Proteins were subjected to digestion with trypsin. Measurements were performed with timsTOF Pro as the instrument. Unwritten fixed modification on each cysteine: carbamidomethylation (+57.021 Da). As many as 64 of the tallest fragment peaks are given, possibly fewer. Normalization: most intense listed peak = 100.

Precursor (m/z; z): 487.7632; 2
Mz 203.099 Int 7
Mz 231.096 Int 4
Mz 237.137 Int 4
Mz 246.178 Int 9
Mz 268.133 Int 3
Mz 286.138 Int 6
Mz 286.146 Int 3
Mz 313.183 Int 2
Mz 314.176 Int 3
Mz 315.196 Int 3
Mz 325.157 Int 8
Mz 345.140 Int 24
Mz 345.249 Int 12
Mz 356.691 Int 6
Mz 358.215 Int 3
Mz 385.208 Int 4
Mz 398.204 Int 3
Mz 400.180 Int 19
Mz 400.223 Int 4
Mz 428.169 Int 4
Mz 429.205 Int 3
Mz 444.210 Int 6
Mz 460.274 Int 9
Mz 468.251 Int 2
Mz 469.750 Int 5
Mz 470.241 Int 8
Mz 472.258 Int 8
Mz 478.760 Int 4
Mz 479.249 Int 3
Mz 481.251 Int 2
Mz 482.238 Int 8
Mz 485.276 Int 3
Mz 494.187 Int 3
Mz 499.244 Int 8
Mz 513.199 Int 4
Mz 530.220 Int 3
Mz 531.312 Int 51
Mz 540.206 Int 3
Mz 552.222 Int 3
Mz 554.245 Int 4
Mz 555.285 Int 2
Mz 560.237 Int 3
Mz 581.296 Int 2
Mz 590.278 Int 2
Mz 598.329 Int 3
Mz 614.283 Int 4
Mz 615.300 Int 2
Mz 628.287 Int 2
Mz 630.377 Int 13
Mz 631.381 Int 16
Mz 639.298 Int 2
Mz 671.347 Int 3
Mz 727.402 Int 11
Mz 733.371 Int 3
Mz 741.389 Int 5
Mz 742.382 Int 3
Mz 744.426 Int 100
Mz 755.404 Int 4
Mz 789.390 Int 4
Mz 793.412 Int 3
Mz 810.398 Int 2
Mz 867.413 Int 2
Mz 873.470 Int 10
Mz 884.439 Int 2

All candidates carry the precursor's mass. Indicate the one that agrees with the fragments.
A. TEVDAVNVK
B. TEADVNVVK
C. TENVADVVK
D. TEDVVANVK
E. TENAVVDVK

Option C: TENVADVVK.

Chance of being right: 0.99
Matched peaks: a2 at 203.099, b2 at 231.096, y2 at 246.178, internal VAD at 286.138, b3 at 345.140, y3 at 345.249, internal VADV at 385.208, internal NVAD at 400.180, b4 at 444.210, y4 at 460.274, p-H2O++ at 478.760, p-NH3++ at 479.249, y5 at 531.312, y6 at 630.377, y7-NH3 at 727.402, y7 at 744.426, b8-H2O at 810.398, y8 at 873.470